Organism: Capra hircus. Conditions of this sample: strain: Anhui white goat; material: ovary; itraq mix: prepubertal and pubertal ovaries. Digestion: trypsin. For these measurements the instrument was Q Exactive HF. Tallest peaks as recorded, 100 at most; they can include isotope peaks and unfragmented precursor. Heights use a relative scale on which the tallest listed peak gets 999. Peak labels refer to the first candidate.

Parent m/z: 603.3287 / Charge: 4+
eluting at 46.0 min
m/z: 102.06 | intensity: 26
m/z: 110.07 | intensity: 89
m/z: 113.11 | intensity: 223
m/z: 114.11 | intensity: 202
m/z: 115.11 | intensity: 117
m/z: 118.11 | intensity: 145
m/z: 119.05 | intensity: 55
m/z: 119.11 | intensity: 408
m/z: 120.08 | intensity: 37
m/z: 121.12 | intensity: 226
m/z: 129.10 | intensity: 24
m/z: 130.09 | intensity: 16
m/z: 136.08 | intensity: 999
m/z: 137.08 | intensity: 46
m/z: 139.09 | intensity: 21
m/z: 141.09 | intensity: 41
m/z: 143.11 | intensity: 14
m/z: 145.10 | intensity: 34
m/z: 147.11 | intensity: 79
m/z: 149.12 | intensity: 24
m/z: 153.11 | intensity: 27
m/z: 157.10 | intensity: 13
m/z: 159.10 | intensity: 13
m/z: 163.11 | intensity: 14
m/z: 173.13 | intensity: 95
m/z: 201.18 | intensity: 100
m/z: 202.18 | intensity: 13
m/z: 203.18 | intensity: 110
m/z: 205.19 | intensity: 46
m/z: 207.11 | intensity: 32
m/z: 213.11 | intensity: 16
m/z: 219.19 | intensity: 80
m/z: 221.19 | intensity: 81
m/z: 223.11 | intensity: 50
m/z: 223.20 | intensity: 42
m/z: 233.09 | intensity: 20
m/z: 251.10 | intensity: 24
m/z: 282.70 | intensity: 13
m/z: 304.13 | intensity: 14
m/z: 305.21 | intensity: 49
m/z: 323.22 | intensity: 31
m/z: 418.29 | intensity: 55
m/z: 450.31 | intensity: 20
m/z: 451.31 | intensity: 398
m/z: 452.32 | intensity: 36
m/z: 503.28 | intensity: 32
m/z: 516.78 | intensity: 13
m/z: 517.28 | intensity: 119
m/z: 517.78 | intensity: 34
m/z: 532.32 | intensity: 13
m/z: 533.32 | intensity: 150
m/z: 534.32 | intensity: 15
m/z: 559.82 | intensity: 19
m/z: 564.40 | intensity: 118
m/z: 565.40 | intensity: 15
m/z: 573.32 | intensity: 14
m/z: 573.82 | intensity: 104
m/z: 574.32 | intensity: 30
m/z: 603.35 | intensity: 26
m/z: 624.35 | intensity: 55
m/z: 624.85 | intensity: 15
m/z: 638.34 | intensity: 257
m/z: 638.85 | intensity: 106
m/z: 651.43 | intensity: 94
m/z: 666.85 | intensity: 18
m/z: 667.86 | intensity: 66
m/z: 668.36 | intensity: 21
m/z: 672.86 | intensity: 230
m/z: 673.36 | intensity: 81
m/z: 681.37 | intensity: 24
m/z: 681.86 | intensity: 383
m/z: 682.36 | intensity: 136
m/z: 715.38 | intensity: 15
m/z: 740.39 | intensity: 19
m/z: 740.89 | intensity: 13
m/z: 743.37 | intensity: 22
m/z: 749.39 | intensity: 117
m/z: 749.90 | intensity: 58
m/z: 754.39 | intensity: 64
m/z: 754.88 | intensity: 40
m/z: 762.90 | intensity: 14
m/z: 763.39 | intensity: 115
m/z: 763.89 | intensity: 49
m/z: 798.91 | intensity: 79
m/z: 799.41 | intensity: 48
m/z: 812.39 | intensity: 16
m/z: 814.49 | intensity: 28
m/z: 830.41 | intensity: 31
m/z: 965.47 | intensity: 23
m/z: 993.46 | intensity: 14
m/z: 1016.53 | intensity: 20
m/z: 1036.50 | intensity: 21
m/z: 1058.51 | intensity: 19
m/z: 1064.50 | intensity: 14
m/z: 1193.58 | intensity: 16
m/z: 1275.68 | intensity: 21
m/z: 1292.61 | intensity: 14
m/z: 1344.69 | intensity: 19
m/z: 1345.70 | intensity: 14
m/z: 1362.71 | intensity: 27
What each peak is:
y1: 451.31
y2: 564.40
y2^2: 282.70
y3: 651.43
y4: 814.49
b1: 418.29
b2: 533.32
b6^2: 517.28
b7^2: 573.82
b8: 1275.68
b8^2: 638.34
b9: 1362.71
b9^2: 681.86
b10^2: 763.39
b11^2: 798.91
b6-NH3: 1016.53
b9-H2O: 1344.69
b9-H2O^2: 672.86
b10-H2O^2: 754.39
int SY-CO: 223.11
int SY-H2O: 233.09
int SY: 251.10
Imm-E: 102.06
Imm-Y: 136.08
intact tag: 305.21
reporter ion: 113.11
reporter ion: 114.11
reporter ion: 115.11
reporter ion: 118.11
reporter ion: 119.11
reporter ion: 121.12
Imm-Y+i: 137.08
b6^2+i: 517.78
b2+i: 534.32
y2+i: 565.40
b7^2+i: 574.32
b8^2+i: 638.85
b9-H2O^2+i: 673.36
b9^2+i: 682.36
b10-H2O^2+i: 754.88
b10^2+i: 763.89
b11^2+i: 799.41
b9-H2O+i: 1345.70
Assignment: [iTRAQ8plex]-IDTRNELESYAYSLK[iTRAQ8plex] (0.99)
Chemical formula: C93[13C]14H172N26[15N]2O34; Precursor error: -6.0 ppm; Backbone bonds with an ion: 11 of 14; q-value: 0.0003; Protein match: Endoplasmic reticulum chaperone BIP (HSPA5, A0A8C2RB60); Residues: 640-654; Neutral mass: 2409.286 Da; Residues the ladder does not order: T3-E6